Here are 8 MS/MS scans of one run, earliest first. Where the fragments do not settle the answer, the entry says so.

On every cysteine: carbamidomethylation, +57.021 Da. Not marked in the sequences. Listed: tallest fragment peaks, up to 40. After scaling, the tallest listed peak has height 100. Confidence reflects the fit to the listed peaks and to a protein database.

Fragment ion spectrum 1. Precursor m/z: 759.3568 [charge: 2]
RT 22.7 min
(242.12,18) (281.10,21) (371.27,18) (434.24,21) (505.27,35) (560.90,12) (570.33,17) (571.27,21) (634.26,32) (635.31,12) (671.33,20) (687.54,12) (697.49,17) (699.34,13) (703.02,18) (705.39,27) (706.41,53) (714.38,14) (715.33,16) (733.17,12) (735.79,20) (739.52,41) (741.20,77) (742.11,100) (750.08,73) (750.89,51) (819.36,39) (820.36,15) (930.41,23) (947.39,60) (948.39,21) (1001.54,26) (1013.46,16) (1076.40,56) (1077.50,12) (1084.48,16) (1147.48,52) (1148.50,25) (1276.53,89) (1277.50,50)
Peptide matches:
* SGSFHAENNTTPVR with an M+1 precursor 55%
Annotated peaks: 750.08 (precursor-H2O^2+); 1001.54 (y9); 930.41 (y8); 371.27 (y3); 715.33 (y13^2+); 687.54 (y6); 560.90 (y10-H2O^2+)

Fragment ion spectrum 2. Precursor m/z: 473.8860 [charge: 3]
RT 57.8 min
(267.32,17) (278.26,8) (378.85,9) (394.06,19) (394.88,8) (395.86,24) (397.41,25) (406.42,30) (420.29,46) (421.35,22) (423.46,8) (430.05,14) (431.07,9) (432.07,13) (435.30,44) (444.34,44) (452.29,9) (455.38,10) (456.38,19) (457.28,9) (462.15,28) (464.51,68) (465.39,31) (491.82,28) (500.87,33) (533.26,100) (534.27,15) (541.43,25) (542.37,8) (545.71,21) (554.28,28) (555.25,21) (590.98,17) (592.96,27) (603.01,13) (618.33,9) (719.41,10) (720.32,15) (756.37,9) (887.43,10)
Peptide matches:
* N[+0.9840]GRPTGDGMLNMR 35%
Annotated peaks: 533.26 (y4); 420.29 (y3); 435.30 (b9-H2O^2+); 444.34 (b9^2+); 500.87 (b10^2+); 491.82 (b10-H2O^2+); 267.32 (y4^2+); 534.27 (y4 isotope); 887.43 (b9); 756.37 (b8); 378.85 (b8^2+)

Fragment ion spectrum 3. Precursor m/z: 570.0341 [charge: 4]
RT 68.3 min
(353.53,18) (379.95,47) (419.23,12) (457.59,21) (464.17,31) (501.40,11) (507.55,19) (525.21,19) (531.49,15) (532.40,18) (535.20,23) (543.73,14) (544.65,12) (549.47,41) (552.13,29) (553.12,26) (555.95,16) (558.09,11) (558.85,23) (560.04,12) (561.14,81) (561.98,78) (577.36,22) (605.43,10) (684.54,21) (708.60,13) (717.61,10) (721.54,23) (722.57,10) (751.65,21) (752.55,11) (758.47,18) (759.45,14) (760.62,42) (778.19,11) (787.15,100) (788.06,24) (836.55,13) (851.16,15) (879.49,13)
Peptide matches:
* NHIVIQN[+0.9840]DNNRLSPEDIER 35%
* NHIVIQNDNN[+0.9840]RLSPEDIER 25%
* NHIVIQNDN[+0.9840]NRLSPEDIER 20%
Too few site-determining ions to place the modification firmly.
Annotated peaks (best match): 787.15 (y13^2+); 379.95 (y6^2+); 760.62 (b13^2+); 464.17 (b4); 577.36 (b5); 525.21 (b9^2+ or y13^3+); 758.47 (y6); 353.53 (b6^2+); 532.40 (y4); 851.16 (y14^2+); 558.09 (y9^2+)

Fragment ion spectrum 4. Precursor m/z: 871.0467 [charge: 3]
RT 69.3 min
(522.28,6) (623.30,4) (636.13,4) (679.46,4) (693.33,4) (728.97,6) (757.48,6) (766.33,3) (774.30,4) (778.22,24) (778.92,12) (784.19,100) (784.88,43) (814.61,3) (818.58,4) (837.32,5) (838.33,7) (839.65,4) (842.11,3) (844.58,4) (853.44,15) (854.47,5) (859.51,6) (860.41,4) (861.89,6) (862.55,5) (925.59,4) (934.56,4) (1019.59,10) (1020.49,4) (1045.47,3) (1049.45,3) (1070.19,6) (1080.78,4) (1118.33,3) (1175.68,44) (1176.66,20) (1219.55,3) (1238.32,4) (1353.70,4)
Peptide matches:
* FNPNTGLNERN[+0.9840]GTDQDASALCCR 70%
* FNPNTGLN[+0.9840]ERNGTDQDASALCCR 15%
Too few site-determining ions to place the modification firmly.
Annotated peaks (best match): 784.19 (y21^3+); 1175.68 (y21^2+); 778.22 (y21-H2O^3+); 1019.59 (y18^2+); 1070.19 (y19^2+); 837.32 (y7); 1353.70 (y12); 679.46 (y5)

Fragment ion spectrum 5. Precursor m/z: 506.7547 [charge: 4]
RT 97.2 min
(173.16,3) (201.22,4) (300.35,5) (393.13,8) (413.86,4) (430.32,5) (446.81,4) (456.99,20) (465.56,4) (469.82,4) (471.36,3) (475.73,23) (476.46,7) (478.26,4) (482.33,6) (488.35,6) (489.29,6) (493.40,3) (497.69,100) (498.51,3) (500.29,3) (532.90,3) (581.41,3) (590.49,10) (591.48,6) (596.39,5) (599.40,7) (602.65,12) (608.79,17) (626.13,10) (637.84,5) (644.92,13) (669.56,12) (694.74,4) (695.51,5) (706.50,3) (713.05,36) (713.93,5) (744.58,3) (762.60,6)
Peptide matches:
* SLDALVSSADLGTYGTHSTK with an M+1 precursor 90%
Annotated peaks: 713.05 (y14^2+); 475.73 (y14^3+); 608.79 (y18^3+); 602.65 (y18-H2O^3+ or y18-NH3^3+); 669.56 (y13^2+); 590.49 (y11^2+); 626.13 (y12^2+); 599.40 (b6); 482.33 (b5-H2O); 762.60 (y15^2+); 201.22 (b2); 500.29 (b5); 173.16 (a2); 532.90 (y10^2+)

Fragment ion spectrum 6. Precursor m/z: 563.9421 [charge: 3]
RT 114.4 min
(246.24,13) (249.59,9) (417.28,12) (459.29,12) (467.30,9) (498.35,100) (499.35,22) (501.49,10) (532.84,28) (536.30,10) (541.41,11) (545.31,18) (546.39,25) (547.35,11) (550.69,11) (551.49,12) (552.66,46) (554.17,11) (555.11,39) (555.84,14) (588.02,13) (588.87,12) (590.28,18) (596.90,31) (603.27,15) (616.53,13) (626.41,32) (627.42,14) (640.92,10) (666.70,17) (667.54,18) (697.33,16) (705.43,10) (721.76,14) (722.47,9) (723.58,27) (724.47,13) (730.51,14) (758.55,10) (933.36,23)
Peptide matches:
* VMDIMDNNMQPLIR 99%
Annotated peaks: 498.35 (y4); 626.41 (y5); 596.90 (b10^2+); 532.84 (b9^2+); 933.36 (b8); 499.35 (y4 isotope); 590.28 (b5); 730.51 (y12^2+); 627.42 (y5 isotope); 616.53 (y10^2+); 459.29 (b4); 550.69 (y9^2+); 758.55 (b13^2+); 705.43 (b6); 467.30 (b8^2+)

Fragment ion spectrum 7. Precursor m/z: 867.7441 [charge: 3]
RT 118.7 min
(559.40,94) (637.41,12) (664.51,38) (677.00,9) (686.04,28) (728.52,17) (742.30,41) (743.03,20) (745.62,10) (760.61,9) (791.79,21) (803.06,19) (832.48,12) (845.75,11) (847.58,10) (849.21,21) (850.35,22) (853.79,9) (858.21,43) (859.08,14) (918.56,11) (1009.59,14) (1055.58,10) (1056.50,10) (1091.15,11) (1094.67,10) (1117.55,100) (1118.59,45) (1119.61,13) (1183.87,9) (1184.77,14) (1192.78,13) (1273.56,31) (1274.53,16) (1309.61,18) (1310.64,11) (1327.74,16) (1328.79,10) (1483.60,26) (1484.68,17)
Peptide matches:
* KDLMCEFEGYPIPSSQQVAWSK with an M+1 precursor 90%
Annotated peaks: 1117.55 (y10); 559.40 (y10^2+); 1118.59 (y10 isotope); 742.30 (b12^2+); 664.51 (y12^2+); 1273.56 (b10); 686.04 (b11^2+); 1483.60 (b12); 1484.68 (b12 isotope); 1327.74 (y12); 1274.53 (b10 isotope); 637.41 (b10^2+); 1091.15 (b19^2+); 1055.58 (b18^2+); 1328.79 (y12 isotope); 1183.87 (b20^2+); 677.00 (b11-H2O^2+)

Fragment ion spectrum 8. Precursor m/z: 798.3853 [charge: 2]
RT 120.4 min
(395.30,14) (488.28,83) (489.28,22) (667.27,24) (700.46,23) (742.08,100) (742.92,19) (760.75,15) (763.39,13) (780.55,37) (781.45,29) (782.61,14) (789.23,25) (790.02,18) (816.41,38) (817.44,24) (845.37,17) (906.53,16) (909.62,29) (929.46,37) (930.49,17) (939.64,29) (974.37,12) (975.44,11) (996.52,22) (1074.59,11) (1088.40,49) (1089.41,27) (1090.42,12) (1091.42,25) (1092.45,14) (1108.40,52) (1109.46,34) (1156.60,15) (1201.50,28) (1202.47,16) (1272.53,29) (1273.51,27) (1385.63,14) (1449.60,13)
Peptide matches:
* M[+15.9949]YENLIDNVPMLK 65%
Annotated peaks: 488.28 (y4); 1108.40 (b9); 816.41 (y7); 929.46 (y8); 1109.46 (b9 isotope); 789.23 (precursor-H2O^2+); 1091.42 (b9-NH3); 817.44 (y7 isotope); 667.27 (b5); 489.28 (y4 isotope); 930.49 (y8 isotope); 1156.60 (y10); 1092.45 (b9-NH3 isotope); 1449.60 (b12); 763.39 (b6-NH3)

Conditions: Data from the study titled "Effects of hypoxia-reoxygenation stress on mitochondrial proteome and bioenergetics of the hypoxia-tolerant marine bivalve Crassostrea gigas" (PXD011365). The sample comes from Magallana gigas. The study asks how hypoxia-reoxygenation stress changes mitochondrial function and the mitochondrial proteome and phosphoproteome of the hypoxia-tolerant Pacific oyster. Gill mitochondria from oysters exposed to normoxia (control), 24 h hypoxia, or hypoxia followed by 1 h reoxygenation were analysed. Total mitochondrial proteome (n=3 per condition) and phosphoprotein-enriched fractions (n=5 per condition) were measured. Experimental condition: material: gill mitochondria; extract: phosphoprotein-enriched mitochondrial proteins. The protease here was trypsin. Ion dissociation was performed by CID. Fragment m/z values are accurate only to about 0.5.